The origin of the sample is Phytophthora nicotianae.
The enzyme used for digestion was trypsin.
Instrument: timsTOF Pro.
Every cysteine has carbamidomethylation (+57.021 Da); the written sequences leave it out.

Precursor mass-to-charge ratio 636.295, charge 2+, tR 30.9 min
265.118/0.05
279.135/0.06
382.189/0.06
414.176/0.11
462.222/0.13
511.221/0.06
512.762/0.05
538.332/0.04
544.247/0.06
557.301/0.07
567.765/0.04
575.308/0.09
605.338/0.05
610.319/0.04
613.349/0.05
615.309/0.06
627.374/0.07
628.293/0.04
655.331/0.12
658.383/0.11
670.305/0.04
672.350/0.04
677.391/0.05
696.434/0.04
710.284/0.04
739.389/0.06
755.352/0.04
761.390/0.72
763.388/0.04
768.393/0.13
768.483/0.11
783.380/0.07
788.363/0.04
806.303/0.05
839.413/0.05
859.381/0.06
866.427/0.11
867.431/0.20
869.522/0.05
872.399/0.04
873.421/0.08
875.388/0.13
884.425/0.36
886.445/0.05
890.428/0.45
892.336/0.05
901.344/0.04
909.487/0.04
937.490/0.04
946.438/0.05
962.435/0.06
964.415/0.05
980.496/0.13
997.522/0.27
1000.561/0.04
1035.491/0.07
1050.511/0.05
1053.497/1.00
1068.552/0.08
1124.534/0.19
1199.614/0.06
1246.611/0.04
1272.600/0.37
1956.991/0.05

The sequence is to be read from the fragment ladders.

The precursor at m/z 636.295, charge 2+, has a neutral mass of 1270.575 Da.

y ladder, starting at 19.018 for water plus a proton, read from the C-terminus:
y 462.222: +443.204 = an unassigned stretch
y 575.308: +113.086 = L/I
y 761.390: +186.082 = W
y 890.428: +129.038 = E
y 1053.497: +163.069 = Y
y 1124.534: +71.037 = A
Final y -> MH+: 147.05 = F

These singly charged ions give only part of the sequence: FAYEWL[443.204 Da]. Any L could be I.

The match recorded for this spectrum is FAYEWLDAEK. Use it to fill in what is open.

443.204: DAEK, 443.202 by calculation
Calculated mass 1270.587 Da; observed 1270.575 Da.

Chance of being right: 0.90
Matched peaks:
| m/z | ion |
|---|---|
| 462.222 | y4 |
| 575.308 | y5 +L |
| 761.390 | y6 +W |
| 890.428 | y7 +E |
| 1053.497 | y8 +Y |
| 1124.534 | y9 +A |
| 511.221 | b4 |
| 557.301 | y5-H2O |
| 1035.491 | y8-H2O |
| 544.247 | EWLD internal |